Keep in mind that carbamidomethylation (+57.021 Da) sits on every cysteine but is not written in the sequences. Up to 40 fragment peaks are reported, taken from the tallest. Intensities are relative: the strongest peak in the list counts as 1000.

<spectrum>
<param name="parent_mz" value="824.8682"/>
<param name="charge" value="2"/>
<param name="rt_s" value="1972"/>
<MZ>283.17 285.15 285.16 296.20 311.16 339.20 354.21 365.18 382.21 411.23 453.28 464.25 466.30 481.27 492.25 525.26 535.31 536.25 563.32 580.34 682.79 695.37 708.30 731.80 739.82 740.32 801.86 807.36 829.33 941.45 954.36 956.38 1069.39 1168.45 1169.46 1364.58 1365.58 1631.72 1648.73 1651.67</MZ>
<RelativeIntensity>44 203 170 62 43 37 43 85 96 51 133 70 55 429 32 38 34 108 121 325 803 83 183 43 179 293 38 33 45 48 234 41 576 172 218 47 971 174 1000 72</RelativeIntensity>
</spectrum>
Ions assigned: 536.25 = y4, 708.30 = y6 +GD, 954.36 = y8 +MD, 1069.39 = y9 +D, 1168.45 = y10 +V, 1364.58 = y12 +PV, 682.79 = y12 2+, 739.82 = y13 2+ +N, 285.15 = b3 +VAN, 382.21 = b4 +P, 481.27 = b5 +V, 580.34 = b6 +V, 695.37 = b7 +D, 941.45 = b9 +MD, 365.18 = b4-NH3, 464.25 = b5-NH3, 563.32 = b6-NH3, 354.21 = a4, 453.28 = a5, 1648.73 = parent, 296.20 = internal-PVV, 411.23 = internal-PVVD, 740.32 = y13 2+ isotope, 1169.46 = y10 isotope
Proposed sequence: VANPVVDMDGDEMTR 99%
PTMs: none | Formula: C66H109N19O26S2 | Calculated monoisotopic mass: 1647.7233 Da | Precursor mass error: -0.9 ppm | Matched intensity: 75% | Backbone bonds with an ion: 8 of 14 | Protein's organism: Caulobacter vibrioides

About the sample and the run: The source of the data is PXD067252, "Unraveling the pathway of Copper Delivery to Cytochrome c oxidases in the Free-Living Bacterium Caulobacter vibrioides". Biological source: Caulobacter vibrioides NA1000. The sample: strain: NA1000; material: whole cells. The digesting enzyme was trypsin. MS/MS acquired on timsTOF Pro.